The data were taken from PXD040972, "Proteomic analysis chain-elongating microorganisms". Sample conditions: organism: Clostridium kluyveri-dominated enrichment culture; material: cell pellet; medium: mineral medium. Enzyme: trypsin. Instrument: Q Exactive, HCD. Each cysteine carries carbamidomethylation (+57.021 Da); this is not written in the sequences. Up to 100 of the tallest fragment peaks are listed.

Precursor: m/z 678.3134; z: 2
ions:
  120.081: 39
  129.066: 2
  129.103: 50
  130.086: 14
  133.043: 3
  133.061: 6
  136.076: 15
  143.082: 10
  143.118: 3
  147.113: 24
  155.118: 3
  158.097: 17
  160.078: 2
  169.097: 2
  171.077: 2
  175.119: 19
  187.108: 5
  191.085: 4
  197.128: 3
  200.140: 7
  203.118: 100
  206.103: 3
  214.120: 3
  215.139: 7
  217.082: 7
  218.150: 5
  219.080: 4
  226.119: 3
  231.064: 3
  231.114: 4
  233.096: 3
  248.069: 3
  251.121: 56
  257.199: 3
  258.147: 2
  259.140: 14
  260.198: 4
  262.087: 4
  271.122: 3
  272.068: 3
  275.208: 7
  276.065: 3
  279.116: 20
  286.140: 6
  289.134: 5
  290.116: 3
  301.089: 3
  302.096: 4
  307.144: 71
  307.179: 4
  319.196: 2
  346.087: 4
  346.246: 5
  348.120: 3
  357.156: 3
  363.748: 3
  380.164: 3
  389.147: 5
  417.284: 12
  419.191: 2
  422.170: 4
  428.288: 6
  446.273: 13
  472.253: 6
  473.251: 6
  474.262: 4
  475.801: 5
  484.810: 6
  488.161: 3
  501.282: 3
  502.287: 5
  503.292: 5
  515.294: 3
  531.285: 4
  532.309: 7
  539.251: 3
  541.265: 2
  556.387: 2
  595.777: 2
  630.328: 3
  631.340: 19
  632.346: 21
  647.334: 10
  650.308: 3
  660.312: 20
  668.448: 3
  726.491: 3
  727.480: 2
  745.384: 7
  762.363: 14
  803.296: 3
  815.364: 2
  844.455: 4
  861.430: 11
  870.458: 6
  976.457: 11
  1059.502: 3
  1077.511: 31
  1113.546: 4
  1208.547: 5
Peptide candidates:
- FMTDVDDDAAKK: 99%
PTMs: none | Molecular formula: C57H90N14O22S | Bond coverage: 11 of 11 | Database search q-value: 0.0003 | Order not shown by the fragments: none
Peak annotations: [(147.113, "y1"), (275.208, "y2"), (346.246, "y3"), (417.284, "y4"), (532.309, "y5"), (647.334, "y6"), (762.363, "y7"), (861.430, "y8"), (976.457, "y9"), (1077.511, "y10"), (539.251, "y10(2+)"), (1208.547, "y11"), (279.116, "b2"), (380.164, "b3"), (129.103, "y1-H2O"), (130.086, "y1-NH3"), (257.199, "y2-H2O"), (1059.502, "y10-H2O"), (595.777, "y11-H2O(2+)"), (251.121, "a2"), (302.096, "DDA internal"), (346.087, "DDD internal"), (348.120, "MTD internal"), (120.081, "imm(F)")]